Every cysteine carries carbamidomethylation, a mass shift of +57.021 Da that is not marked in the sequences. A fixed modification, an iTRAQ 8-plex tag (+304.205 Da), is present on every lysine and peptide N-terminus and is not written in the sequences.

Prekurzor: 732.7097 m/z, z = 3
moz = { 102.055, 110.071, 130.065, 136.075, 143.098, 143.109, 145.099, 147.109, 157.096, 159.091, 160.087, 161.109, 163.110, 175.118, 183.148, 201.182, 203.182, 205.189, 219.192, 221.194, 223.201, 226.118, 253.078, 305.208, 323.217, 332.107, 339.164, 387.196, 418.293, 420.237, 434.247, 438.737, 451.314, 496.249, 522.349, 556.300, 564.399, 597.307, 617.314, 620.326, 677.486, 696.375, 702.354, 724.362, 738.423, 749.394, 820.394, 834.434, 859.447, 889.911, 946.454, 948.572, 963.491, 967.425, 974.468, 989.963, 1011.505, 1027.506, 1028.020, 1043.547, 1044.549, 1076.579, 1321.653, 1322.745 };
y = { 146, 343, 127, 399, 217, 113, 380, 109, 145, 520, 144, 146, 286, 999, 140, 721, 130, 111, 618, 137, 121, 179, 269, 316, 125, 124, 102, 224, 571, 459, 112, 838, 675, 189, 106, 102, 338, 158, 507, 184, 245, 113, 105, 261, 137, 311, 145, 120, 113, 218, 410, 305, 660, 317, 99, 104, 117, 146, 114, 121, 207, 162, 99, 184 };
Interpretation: LSEDVDLEDYVARPDR
Reliability: 0.99
Chemical formula: C87[13C]7H150N25[15N]O34
Backbone bonds with an ion: 8 of 15
Species: Penaeus vannamei
Cleavage: one end was not made by the enzyme
Fragment matches:
175.118  y1
438.737  y7^2
963.491  b6
418.293  b1
617.314  y10^2
136.075  Imm-Y
749.394  b4
724.362  y12^2
387.196  y3
889.911  y15^2
496.249  y8^2
1076.579  b7
597.307  y5-NH3
102.055  Imm-E
332.107  int SED
1011.505  b15^2
859.447  y7-NH3
696.375  y6-NH3
974.468  y8-NH3

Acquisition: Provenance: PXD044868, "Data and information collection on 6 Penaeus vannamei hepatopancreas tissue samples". The sample was obtained from Penaeus vannamei. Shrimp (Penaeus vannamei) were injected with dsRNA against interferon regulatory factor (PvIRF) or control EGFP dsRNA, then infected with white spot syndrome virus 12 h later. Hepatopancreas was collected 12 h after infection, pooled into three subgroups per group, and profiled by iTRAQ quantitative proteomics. Conditions of this sample: material: hepatopancreas; treatment: white spot syndrome virus infection; time: 12 h post infection. Peptides were generated by digestion with trypsin. Measurements were performed with Q Exactive HF as the instrument.